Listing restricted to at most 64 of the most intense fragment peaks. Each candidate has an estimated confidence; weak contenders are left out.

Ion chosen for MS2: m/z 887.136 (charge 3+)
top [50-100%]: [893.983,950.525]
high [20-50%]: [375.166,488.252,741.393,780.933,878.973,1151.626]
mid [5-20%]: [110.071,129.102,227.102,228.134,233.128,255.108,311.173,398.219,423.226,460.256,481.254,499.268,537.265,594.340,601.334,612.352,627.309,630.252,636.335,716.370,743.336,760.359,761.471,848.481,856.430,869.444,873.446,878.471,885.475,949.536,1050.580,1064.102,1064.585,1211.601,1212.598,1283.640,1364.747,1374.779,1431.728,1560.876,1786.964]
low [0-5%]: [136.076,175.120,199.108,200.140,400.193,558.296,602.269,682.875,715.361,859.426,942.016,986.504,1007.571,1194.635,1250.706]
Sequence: GTNPYNIIPEPVNVTTTSGTTKNLK 90%
Mods: none
Elemental formula: C116H191N31O40
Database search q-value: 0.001
Neutral mass: 2658.386 Da
Peaks accounted for:
  893.983 y17^2+
  950.525 y18^2+
  780.933 y15^2+
  1151.626 y11
  488.252 internal-PYNI
  375.166 internal-NPY
  743.336 b7-NH3
  630.252 b6-NH3
  1050.580 y10
  601.334 internal-PYNII
  129.102 y1-H2O
  227.102 internal-PE
  885.475 y17-NH3^2+
  1786.964 y17
  873.446 b8
  856.430 b8-NH3
  760.359 b7
  848.481 y8
  1364.747 y13
  636.335 internal-PEPVNV
  228.134 internal-NI
  949.536 y9
  1560.876 y15
  1064.102 y20^2+
  311.173 internal-PVN
  537.265 internal-PEPVN
  423.226 internal-PEPV
  255.108 b3-H2O
  136.076 Y immonium
  1250.706 y12
  942.016 y18-NH3^2+
  682.875 y13^2+
  200.140 internal-NI-CO
  199.108 internal-PE-CO

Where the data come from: The sample comes from Akkermansia muciniphila ATCC BAA-835. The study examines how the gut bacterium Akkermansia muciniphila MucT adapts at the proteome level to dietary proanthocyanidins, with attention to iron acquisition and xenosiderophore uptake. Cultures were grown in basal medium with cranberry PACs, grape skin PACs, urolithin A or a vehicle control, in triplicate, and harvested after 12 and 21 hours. Cleaved with trypsin. Mass spectrometer Orbitrap Exploris 480, fragmentation HCD.